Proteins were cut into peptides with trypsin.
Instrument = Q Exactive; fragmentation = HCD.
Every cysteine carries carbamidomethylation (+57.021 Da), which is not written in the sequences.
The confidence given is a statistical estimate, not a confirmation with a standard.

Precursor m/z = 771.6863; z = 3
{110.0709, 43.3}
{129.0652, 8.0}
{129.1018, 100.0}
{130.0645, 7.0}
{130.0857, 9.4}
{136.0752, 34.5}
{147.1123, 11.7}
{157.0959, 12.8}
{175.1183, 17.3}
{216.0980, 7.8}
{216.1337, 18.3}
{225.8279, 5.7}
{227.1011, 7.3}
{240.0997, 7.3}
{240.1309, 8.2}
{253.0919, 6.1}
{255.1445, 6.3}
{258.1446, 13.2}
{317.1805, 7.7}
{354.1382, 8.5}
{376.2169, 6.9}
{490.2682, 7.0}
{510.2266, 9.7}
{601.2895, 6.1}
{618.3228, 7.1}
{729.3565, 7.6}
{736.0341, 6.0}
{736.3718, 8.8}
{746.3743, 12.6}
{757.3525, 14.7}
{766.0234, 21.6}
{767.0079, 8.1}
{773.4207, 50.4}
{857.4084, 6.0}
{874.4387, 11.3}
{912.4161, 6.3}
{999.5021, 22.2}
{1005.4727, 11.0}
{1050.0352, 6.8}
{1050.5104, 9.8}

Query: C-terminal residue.
K, that is, lysine.

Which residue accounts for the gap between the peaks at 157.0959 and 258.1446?
That is a gap of 101.0487, so it matches threonine (T) (residue mass 101.0477).

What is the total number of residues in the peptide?
A total of 18 residues.

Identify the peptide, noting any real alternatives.
[Carbamyl]-ITDHYKEYSQMQQQNTQK
Chance of being right: 85%

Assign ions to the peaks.
129.1018 = a1 | 110.0709 = imm(H) | 136.0752 = imm(Y) | 766.0234 = parent-NH3^3 | 258.1446 = b2 | 157.0959 = b1 | 746.3743 = y6 | 147.1123 = y1 | 874.4387 = y7 | 1005.4727 = y8 | 510.2266 = b4 | 130.0857 = y1-NH3 | 354.1382 = internal TDH | 240.1309 = b2-H2O | 216.0980 = internal SQ | 729.3565 = y6-NH3 | 618.3228 = y5 | 490.2682 = y4 | 376.2169 = y3 | 912.4161 = b14^2 | 253.0919 = internal DH | 601.2895 = y5-NH3 | 857.4084 = y7-NH3

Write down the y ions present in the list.
y1, y3, y4, y5, y6, y7 and y8.

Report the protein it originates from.
PHD finger protein 10 (PHF10, Q8WUB8), residues 173 to 190.

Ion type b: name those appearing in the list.
b1, b2, b4 and b14.

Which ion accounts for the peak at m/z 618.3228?
That's y5 at m/z 618.3228, in other words the last 5 residues (QNTQK), charge 1+.